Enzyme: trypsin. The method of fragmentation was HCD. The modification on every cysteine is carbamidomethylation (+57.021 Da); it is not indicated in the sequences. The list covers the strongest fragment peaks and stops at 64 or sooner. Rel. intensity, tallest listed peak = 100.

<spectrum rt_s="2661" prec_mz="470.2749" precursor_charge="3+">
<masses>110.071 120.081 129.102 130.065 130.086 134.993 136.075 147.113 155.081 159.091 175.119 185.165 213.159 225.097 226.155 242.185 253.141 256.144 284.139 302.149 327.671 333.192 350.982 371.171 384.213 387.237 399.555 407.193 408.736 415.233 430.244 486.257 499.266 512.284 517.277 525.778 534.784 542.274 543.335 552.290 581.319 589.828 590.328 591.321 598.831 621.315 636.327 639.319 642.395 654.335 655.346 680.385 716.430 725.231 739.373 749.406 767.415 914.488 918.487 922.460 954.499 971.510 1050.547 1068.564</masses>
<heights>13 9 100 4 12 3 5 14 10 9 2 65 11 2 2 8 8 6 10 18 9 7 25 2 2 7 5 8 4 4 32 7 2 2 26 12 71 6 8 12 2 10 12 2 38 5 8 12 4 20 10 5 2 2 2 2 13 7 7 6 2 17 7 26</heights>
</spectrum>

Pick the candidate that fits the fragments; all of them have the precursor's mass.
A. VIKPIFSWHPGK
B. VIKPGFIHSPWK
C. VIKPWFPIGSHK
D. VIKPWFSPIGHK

Candidate B: VIKPGFIHSPWK.

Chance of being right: 99%
Ions assigned: y1-H2O at 129.102; y9^2 at 534.784; a2 at 185.165; y10^2 at 598.831; y3 at 430.244; y4 at 517.277; y9 at 1068.564; y5 at 654.335; int(PGF) at 302.149; y8 at 971.510; y1 at 147.113; immonium H at 110.071; y6 at 767.415; y9-H2O^2 at 525.778; int(PGFIH) at 552.290; int(PGFIHS) at 639.319; y1-NH3 at 130.086; y10-H2O^2 iso1 at 590.328; b2 at 213.159; int(PG) at 155.081; int(PW) at 284.139; y10-H2O^2 at 589.828; y5^2 at 327.671; immonium W at 159.091; immonium F at 120.081; int(IK) at 242.185; y5-H2O at 636.327; y8^2 at 486.257; y9-H2O at 1050.547; y7 at 914.488; y2 at 333.192; int(PW-CO) at 256.144; y10^3 at 399.555; b6 at 642.395; int(PGFI) at 415.233; y4-H2O at 499.266; y6-H2O at 749.406; int(SPW) at 371.171; y6^2 at 384.213; int(HS) at 225.097; int(KP) at 226.155